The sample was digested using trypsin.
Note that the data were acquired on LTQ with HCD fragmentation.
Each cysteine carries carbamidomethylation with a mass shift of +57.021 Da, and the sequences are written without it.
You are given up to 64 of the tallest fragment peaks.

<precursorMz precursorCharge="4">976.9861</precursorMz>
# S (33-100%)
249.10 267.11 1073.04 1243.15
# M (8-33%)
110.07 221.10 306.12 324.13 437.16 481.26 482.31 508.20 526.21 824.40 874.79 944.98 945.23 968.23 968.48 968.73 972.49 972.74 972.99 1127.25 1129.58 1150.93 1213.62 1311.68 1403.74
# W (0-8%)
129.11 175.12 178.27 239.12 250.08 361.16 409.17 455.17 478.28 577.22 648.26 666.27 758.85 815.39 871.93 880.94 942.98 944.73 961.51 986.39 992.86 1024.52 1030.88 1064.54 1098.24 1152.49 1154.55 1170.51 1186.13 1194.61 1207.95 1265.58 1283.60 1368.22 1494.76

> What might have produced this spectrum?
EHGMASAMNGIALHGGLIPYSGGFLIFSDYCRPPIR
Probability correct: 0.99

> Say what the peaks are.
y18²⁺ (1073.04), y22²⁺ (1243.15), b2 (267.11), b2-H2O (249.10), y23²⁺ (1311.68), precursor-NH3⁴⁺ M+1 (972.99), y34³⁺ (1213.62), precursor-NH3⁴⁺ (972.74), b3 (324.13), y19²⁺ (1129.58), y32³⁺ (1150.93), Imm-H (110.07), y7²⁺ (481.26), y31³⁺ (1127.25), b3-H2O (306.12), precursor-H2O⁴⁺ (972.49), y35⁴⁺ M+2 (945.23), b4-H2O (437.16), y25²⁺ (1403.74), y35⁴⁺ M+1 (944.98), y23³⁺ (874.79), b5-H2O (508.20), y4 (482.31), b5 (526.21), b17²⁺ (824.40), b17-H2O²⁺ (815.39), b4 (455.17), y24²⁺ (1368.22), b18²⁺ (880.94), y1 (175.12), y7 (961.51), b13 (1283.60), y33³⁺ (1194.61), b12 (1170.51), y30³⁺ (1098.24), b10 (986.39), b18-H2O²⁺ (871.93), y20²⁺ (1186.13), y28³⁺ (1030.88), a2 (239.12), y16²⁺ (942.98), b12-H2O (1152.49), b16-H2O²⁺ (758.85), y35⁴⁺ (944.73), y17²⁺ (1024.52), b13-H2O (1265.58), y27³⁺ (992.86), b7-H2O (666.27)